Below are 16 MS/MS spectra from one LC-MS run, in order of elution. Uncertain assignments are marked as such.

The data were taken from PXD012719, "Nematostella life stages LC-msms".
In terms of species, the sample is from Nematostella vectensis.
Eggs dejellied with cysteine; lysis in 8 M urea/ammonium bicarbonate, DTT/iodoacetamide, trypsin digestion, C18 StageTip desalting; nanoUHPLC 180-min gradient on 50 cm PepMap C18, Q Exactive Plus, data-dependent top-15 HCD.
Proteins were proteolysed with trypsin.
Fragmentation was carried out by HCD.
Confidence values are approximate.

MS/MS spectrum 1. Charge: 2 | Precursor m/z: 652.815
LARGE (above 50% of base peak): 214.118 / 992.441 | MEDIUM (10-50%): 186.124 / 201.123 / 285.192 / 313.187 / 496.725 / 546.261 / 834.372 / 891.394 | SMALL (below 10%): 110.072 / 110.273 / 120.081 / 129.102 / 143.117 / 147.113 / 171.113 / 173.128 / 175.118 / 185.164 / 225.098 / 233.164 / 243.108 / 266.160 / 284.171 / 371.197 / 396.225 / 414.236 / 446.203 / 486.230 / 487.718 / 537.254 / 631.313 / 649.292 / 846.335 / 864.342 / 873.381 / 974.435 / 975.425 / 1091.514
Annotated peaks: 147.113: y1 +K, 284.171: y2 +H, 486.230: y4 +DS, 649.292: y5 +Y, 834.372: y7 +GQ, 891.394: y8 +G, 446.203: y8(2+), 992.441: y9 +T, 496.725: y9(2+), 1091.514: y10 +V, 546.261: y10(2+), 214.118: b2 +(+43.01)-GL, 313.187: b3 +V, 414.236: b4 +T, 129.102: y1-H2O, 266.160: y2-H2O, 873.381: y8-H2O, 974.435: y9-H2O, 487.718: y9-H2O(2+), 537.254: y10-H2O(2+), 396.225: b4-H2O, 186.124: a2, 285.192: a3, 173.128: int(VT-CO), 201.123: int(VT), 225.098: int(SH), 243.108: int(GGQ), 110.072: imm. H
Likeliest peptide: (+43.01)-GLVTGGQYDSHK, highly likely
Formula: C55H85N17O20
Order not fixed by the main ion series: G1-L2, G6-Q7, D9-S10

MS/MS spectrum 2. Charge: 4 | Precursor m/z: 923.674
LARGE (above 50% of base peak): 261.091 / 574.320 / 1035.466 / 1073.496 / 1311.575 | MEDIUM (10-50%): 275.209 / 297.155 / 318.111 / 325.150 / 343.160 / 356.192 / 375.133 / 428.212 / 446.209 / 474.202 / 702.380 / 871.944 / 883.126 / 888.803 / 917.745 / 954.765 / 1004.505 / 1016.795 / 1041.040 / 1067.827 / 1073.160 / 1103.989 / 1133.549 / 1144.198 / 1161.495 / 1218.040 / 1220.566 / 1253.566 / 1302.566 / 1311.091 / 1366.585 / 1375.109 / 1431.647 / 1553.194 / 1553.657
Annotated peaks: 275.209: y2 +KK, 574.320: y5 +PSD, 702.380: y7 +GA, 1004.505: y10 +STN, 1133.549: y11 +E, 1220.566: y12 +S, 1103.989: y21(2+), 1161.495: y22(2+) +D, 1218.040: y23(2+) +I, 1253.566: y24(2+) +A, 1311.091: y25(2+) +D, 1375.109: y26(2+) +Q, 1431.647: y27(2+) +L, 954.765: y27(3+), 1035.466: y30(3+) +GNA, 1073.160: y31(3+) +L, 1144.198: y34(3+) +GGV, 261.091: b2 +ME, 318.111: b3 +G, 375.133: b4 +G, 474.202: b5 +V, 1302.566: y25-NH3(2+), 1366.585: y26-NH3(2+), 446.209: a5, 343.160: int(EGGV), 356.192: int(LGNA), 428.212: int(ALQD), 1073.496: y31(3+) isotope
Likeliest peptide: MEGGVLGNALQDAIDEKGDQNGEESESTNGAPSDKK with an M+1 precursor, highly likely; alternatively MEGGVLGN(+0.98)ALQDAIDEKGDQNGEESESTNGAPSDKK, less likely
Formula: C148H240N44O64S
Order not fixed by the main ion series: M1-E2, G7-A9, E16-E24, S27-N29, G30-A31, P32-D34

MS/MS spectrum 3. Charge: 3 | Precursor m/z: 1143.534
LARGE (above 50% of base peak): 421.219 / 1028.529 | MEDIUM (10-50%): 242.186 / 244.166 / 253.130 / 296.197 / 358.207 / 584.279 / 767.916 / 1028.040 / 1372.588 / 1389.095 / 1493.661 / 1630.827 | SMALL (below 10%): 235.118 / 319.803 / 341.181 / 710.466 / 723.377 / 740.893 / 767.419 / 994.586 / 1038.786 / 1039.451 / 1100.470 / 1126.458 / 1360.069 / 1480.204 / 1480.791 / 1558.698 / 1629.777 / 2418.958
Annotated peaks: 244.166: y2 +PK, 358.207: y3 +N, 1360.069: y24(2+), 1493.661: y27(2+) +PIG, 994.586: b10, 1480.791: b14, 740.893: b14(2+), 341.181: y3-NH3, 296.197: b3-H2O
Likeliest peptide: VTIKPIGPGMVQQMQSMC(+57.02)HDC(+57.02)SGEGEVINPK with an M+1 precursor, about even

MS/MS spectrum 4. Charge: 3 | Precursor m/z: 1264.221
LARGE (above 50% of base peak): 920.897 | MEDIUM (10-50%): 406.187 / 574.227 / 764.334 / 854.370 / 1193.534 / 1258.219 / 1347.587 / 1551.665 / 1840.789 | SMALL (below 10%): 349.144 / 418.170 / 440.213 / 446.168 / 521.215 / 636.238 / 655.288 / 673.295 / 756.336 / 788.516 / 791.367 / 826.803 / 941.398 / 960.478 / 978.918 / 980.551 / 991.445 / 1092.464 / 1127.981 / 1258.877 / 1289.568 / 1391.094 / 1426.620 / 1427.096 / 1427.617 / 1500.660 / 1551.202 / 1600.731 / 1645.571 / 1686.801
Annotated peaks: 406.187: y3 +AC(+57.02)R, 521.215: y4 +D, 636.238: y5 +D, 764.334: y6 +K, 1193.534: y9 +WKD, 1840.789: y15, 920.897: y15(2+), 1092.464: y18(2+) +PMD, 1127.981: y19(2+) +A, 1347.587: y24(2+), 1391.094: y25(2+) +S, 1426.620: y26(2+) +A, 791.367: b7, 446.168: b4-NH3, 574.227: b5-NH3, 673.295: b6-NH3, 1258.219: p-NH3(3+), 440.213: int(PLGGD)
Likeliest peptide: QNGYQVTFASPLGGDAPMDPGSYQDWKDKDDAC(+57.02)R with an M+1 precursor, highly likely
Formula: C162H237N45O57S2
Order not fixed by the main ion series: Q1-T7, P11-D15, P17-D19, P20-D25, W26-D28, A32-R34

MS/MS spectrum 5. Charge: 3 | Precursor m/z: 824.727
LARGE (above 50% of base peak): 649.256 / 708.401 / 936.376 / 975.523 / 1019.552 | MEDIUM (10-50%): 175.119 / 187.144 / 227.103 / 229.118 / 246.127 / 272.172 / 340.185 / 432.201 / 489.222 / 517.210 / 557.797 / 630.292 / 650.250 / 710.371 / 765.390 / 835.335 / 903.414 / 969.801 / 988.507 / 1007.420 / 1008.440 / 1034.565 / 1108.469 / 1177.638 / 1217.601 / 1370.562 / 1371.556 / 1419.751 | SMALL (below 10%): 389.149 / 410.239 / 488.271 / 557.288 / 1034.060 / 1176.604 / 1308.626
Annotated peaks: 175.119: y1 +R, 432.201: y3 +PC(+57.02), 489.222: y4 +G, 649.256: y5 +C(+57.02), 835.335: y6 +W, 936.376: y7 +T, 1007.420: y8 +A, 1108.469: y9 +T, 1370.562: y11 +DF, 988.507: b9, 1371.556: y11 isotope
Likeliest peptide: FLKDNEVAAIDFTATWC(+57.02)GPC(+57.02)R with an M+1 precursor, highly likely
Formula: C109H163N29O33S2
Order not fixed by the main ion series: F1-A9, D11-F12, P19-C20

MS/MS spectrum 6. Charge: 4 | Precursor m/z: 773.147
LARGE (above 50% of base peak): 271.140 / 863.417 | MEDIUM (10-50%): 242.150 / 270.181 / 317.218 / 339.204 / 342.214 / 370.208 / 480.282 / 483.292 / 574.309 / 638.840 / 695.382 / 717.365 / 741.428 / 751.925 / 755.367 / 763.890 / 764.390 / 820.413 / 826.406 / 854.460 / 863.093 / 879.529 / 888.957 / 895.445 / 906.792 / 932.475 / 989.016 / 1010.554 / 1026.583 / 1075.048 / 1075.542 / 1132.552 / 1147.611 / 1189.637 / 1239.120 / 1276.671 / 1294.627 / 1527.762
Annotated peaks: 317.218: y3 +GLK, 480.282: y4 +Y, 854.460: y8, 1010.554: y10 +GV, 1147.611: y11 +H, 574.309: y11(2+), 763.890: y14(2+) +TFM, 888.957: y16(2+) +HL, 932.475: y17(2+) +S, 989.016: y18(2+) +L, 1075.048: y20(2+) +GD, 1132.552: y21(2+) +D, 755.367: y21(3+), 1239.120: y24(2+) +GGV, 826.406: y24(3+), 906.792: y26(3+) +LQ, 271.140: b3 +AAQ, 370.208: b4 +V, 483.292: b5 +L, 1294.627: b14-NH3, 342.214: a4, 242.150: int(LQ), 764.390: y14(2+) isotope, 1075.542: y20(2+) isotope
Likeliest peptide: AAQVLQGGVDGDLSHLTFMHGVSTSVYGLK with an M+2 precursor, almost certain
Formula: C136H215N37O43S
Order not fixed by the main ion series: A1-Q3, G7-V9, G11-D12, H15-L16, T17-M19, G21-V22, S23-V26, G28-K30

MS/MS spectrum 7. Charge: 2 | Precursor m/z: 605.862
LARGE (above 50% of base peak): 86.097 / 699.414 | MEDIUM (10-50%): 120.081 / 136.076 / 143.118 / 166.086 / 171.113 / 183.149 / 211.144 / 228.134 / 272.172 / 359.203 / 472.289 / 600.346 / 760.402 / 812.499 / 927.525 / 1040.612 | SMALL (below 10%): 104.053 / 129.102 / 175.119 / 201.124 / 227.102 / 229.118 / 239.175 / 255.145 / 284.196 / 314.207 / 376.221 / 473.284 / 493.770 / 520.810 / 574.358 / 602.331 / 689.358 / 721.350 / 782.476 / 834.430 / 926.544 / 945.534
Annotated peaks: 175.119: y1 +R, 272.172: y2 +P, 359.203: y3 +S, 472.289: y4 +I, 600.346: y5 +Q, 699.414: y6 +V, 812.499: y7 +L, 927.525: y8 +N(+0.98), 1040.612: y9 +L, 520.810: y9(2+), 171.113: b2 +GI, 284.196: b3 +L, 255.145: y2-NH3, 143.118: a2, 201.124: int(IS), 228.134: int(VQ), 229.118: int(LN(+0.98)), 86.097: imm. L/I
Likeliest peptide: GILN(+0.98)LVQISPR, almost certain
Formula: C54H95N15O16
Order not fixed by the main ion series: G1-I2

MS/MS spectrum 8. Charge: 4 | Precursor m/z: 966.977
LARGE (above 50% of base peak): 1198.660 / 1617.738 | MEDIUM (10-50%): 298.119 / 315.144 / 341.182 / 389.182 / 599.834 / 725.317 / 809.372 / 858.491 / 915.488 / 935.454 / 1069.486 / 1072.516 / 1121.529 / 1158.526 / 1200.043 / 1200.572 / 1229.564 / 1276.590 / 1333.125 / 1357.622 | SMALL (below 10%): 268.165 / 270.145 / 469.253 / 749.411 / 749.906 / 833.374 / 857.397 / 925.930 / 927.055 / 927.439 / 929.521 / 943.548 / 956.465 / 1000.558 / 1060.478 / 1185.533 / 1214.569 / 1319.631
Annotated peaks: 858.491: y8, 929.521: y9 +A, 1000.558: y10 +A, 1198.660: y12 +PT, 599.834: y12(2+), 725.317: b7, 935.454: b9 +PL, 833.374: b15(2+), 1069.486: b21(2+), 1276.590: b25(2+), 1333.125: b26(2+) +I, 1072.516: b32(3+), 1060.478: b21-H2O(2+), 268.165: int(PGI), 270.145: int(PTA), 341.182: int(PTAA)
Likeliest peptide: HGIDSSQPLPYSHMDIAGSSGPYPGIPTAAPIVAMATR with an M+2 precursor, highly likely
Formula: C170H264N46O53S2
Order not fixed by the main ion series: H1-Q7, P8-L9, P10-D15, I16-G21, P22-G25, P27-T28, P31-I32, V33-R38

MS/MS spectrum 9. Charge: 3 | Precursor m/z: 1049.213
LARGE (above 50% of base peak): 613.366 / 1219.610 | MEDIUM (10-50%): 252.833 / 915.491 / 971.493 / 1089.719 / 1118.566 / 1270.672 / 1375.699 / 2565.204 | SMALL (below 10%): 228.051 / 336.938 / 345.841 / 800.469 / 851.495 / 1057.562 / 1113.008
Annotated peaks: 613.366: y5, 971.493: y8 +GWD, 1118.566: y9 +F, 1219.610: y10 +T, 1375.699: y12 +GV, 800.469: b8, 915.491: b9 +D
Likeliest peptide: IMKGISAVDPSQSPLGWGVTFGWDPELVR with an M+3 precursor, highly likely
Formula: C144H220N36O41S
Order not fixed by the main ion series: I1-V8, P10-W17, G18-V19, G22-D24, P25-R29

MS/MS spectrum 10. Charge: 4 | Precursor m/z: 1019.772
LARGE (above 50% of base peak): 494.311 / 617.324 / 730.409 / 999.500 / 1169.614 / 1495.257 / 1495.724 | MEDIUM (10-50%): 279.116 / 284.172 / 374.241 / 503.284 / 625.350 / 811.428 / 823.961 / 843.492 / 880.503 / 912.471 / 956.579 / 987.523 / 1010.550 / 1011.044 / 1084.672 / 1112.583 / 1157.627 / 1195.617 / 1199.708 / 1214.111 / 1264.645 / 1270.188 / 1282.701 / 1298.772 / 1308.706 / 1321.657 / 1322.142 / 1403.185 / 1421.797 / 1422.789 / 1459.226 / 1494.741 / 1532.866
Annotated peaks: 284.172: y2 +HK, 494.311: y4 +PL, 625.350: y5 +M, 811.428: y6 +W, 912.471: y7 +T, 999.500: y8 +S, 1112.583: y9 +L, 1169.614: y10 +G, 1282.701: y11 +I, 1214.111: y21(2+), 1264.645: y22(2+) +T, 1321.657: y23(2+) +N, 1403.185: y24(2+) +Y, 1495.257: y26(2+) +AL, 987.523: b11, 1157.627: b13 +VA
Likeliest peptide: IVIGGFSQGGAVALYNTWSTQHN(+0.98)YAGVIGLSTWMPLHK with an M+1 precursor, less likely; alternatively IVIGGFSQGGAVALYNTWSTQHNYAGVIGLSTWMPLHK with an M+2 precursor, less likely; alternatively IVIGGFSQGGAVALYN(+0.98)TWSTQHNYAGVIGLSTWMPLHK with an M+1 precursor, less likely; alternatively IVIGGFSQGGAVALYNTWSTQ(+0.98)HNYAGVIGLSTWMPLHK with an M+1 precursor, less likely

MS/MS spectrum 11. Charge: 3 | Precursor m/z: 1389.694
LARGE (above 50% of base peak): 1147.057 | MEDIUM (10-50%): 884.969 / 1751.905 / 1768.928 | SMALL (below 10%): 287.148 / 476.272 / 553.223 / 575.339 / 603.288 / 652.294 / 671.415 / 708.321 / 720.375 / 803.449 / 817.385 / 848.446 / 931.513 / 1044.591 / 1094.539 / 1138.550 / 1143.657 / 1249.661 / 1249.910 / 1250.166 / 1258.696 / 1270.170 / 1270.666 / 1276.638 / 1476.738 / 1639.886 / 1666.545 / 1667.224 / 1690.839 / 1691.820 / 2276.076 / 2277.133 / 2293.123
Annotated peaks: 2293.123: y20, 1147.057: y20(2+), 1476.738: y27(2+), 603.288: b6, 2276.076: y20-NH3, 1138.550: y20-NH3(2+)
Likeliest peptide: MKAQGSGGAIVNVSSQASQAPLMEHTLYC(+57.02)ASKAALDMITK with an M+2 precursor, about even

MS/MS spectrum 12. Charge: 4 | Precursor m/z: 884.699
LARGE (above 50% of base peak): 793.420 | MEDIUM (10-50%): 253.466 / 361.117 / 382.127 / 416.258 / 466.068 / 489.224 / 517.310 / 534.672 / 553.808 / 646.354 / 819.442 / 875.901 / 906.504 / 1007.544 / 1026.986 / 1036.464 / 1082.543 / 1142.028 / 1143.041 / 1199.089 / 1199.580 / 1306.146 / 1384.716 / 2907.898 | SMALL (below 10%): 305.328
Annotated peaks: 416.258: y4, 517.310: y5 +T, 646.354: y6 +E, 793.420: y7 +F, 906.504: y8 +I, 1007.544: y9 +T, 1142.028: b21(2+)
Likeliest peptide: NVATVGGNLMLTHDHPYFLSDLMTIFETIGAR with an M+2 precursor, about even; alternatively N(+0.98)VATVGGNLMLTHDHPYFLSDLMTIFETIGAR with an M+1 precursor, less likely

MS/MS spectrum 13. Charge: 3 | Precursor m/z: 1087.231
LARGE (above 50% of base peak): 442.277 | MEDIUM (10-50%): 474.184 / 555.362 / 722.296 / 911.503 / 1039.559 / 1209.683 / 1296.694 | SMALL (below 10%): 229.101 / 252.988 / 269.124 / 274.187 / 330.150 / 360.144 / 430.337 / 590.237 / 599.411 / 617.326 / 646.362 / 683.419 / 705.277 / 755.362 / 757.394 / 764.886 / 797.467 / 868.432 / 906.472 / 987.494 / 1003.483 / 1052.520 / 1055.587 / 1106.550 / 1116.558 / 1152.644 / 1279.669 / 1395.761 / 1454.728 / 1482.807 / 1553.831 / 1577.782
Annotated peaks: 274.187: y2 +VR, 442.277: y4 +PA, 555.362: y5 +L, 683.419: y6 +Q, 797.467: y7 +N, 911.503: y8 +N, 1039.559: y9 +Q, 1152.644: y10 +L, 1209.683: y11 +G, 1296.694: y12 +S, 1395.761: y13 +V, 1482.807: y14 +S, 1553.831: y15 +A, 722.296: b6, 1003.483: b9 +PAL, 1116.558: b10 +L, 1577.782: b14, 1279.669: y12-NH3, 590.237: b5-H2O, 705.277: b6-NH3, 229.101: int(PM), 330.150: int(TPM), 474.184: int(PMMN)
Likeliest peptide: FTPMMNPALLNSFLQASVSGLQNNQLPAVR with an M+1 precursor, almost certain
Formula: C144H232N40O42S2
Order not fixed by the main ion series: F1-N6, P7-L9, N11-L14, P27-A28, V29-R30

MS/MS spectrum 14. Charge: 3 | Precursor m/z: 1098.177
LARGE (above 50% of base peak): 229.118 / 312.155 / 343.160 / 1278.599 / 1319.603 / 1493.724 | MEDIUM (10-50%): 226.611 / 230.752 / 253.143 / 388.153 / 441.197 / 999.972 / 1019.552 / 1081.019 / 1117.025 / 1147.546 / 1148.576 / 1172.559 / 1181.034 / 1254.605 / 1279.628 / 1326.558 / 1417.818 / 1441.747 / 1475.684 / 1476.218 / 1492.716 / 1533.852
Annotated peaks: 1147.546: y9, 1278.599: y10 +M, 1492.716: y12 +TL, 999.972: y16(2+), 1117.025: y18(2+) +AY, 1319.603: y21(2+) +EFE, 229.118: b2 +DI, 343.160: b3 +N, 1475.684: y12-NH3, 1172.559: y19-H2O(2+), 312.155: int(PDV), 441.197: int(PDVE), 1493.724: y12 isotope
Likeliest peptide: DINPDVEFEAYN(+0.98)YDITLMENFNHFLAR with an M+1 precursor, about even; alternatively DINPDVEFEAYNYDITLMENFNHFLAR with an M+2 precursor, less likely

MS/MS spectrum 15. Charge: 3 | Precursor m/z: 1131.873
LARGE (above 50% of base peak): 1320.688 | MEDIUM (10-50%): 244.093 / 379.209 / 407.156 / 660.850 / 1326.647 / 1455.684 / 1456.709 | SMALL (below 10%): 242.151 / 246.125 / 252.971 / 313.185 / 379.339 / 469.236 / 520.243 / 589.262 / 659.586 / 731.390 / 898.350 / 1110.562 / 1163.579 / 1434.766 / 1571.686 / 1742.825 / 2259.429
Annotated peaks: 379.209: y3 +GFR, 1110.562: y9, 1320.688: y11 +PL, 660.850: y11(2+), 898.350: b8, 1455.684: y25-H2O(2+), 242.151: int(IQ), 244.093: int(EN), 313.185: int(LAQ)
Likeliest peptide: YDANYDGVIQMSELAQC(+57.02)LPLEENFLVGFR with an M+2 precursor, about even

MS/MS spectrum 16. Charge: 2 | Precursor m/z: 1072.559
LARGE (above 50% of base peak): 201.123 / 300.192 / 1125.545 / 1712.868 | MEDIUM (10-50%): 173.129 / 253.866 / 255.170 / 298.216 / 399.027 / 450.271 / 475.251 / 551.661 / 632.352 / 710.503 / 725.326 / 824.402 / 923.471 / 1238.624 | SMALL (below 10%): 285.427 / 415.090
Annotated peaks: 450.271: y4, 725.326: y6 +C(+57.02)D, 824.402: y7 +V, 923.471: y8 +V, 1125.545: y10 +AM, 1238.624: y11 +L, 1712.868: y15, 201.123: b2 +TV, 300.192: b3 +V, 173.129: a2, 475.251: int(PTYL)
Likeliest peptide: TVVMPTYLLAMVVC(+57.02)DFGVK with an M+1 precursor, almost certain
Formula: C98H159N21O26S3
Order not fixed by the main ion series: T1-V2, P5-L8, A10-M11, C14-D15, F16-K19